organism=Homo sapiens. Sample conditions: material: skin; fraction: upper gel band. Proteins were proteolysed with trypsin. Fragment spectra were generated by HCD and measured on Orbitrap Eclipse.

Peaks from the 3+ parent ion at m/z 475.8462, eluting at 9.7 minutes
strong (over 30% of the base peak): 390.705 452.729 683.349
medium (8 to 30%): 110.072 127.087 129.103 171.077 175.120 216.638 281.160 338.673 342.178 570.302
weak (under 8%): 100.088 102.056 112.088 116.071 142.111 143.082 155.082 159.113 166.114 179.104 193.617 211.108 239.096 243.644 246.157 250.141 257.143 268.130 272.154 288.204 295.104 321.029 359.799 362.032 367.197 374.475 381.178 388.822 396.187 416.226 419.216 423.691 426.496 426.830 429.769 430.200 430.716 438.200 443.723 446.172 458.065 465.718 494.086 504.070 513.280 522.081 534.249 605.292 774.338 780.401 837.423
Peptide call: unassigned
Precursor neutral mass: 1424.517 Da